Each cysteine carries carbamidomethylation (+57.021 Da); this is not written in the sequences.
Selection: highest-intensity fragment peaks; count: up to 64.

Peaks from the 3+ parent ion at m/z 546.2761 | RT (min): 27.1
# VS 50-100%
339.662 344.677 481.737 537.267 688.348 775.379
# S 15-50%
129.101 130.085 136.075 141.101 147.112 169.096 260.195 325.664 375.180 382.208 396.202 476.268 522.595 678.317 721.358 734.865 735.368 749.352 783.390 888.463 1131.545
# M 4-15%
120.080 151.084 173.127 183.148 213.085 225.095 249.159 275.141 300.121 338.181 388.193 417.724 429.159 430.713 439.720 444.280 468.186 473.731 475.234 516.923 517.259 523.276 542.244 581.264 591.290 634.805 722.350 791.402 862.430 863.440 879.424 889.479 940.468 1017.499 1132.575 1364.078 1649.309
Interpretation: APLSHNELSPDSELK (near certain)
Mods: none
Monoisotopic mass: 1635.8104 Da
Error: -2.4 ppm
Cleavages seen: 13 of 14
Source protein: Ubiquitin conjugation factor E4 ufd-2 (ufd-2, Q09349)
Organism: Caenorhabditis elegans
Precursor neutral mass: 1635.806 Da
Stretches of unproven order: S12-E13
Ions assigned:
147.112: y1
260.195: y2
476.268: y4
591.290: y5
688.348: y6
344.677: y6++
775.379: y7
388.193: y7++
888.463: y8
1017.499: y9
1131.545: y10
634.805: y11++
678.317: y12++
734.865: y13++
783.390: y14++
522.595: y14+++
169.096: b2
749.352: b7
375.180: b7++
862.430: b8
475.234: b9++
129.101: y1-H2O
130.085: y1-NH3
151.084: b2-H2O
141.101: a2
721.358: a7
213.085: PD internal
225.095: SH internal
338.181: LSH internal
429.159: PDSE internal
542.244: PDSEL internal
735.368: y13++ M+1
863.440: b8 M+1

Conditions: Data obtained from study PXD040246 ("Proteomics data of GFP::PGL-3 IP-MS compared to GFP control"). The sample originates from Caenorhabditis elegans. Experimental condition: material: embryos; treatment: heat stress (26 °C); extract: GFP-Trap immunoprecipitation. Proteins were proteolysed with trypsin. MS2 spectra: HCD, acquired on Orbitrap Exploris 480.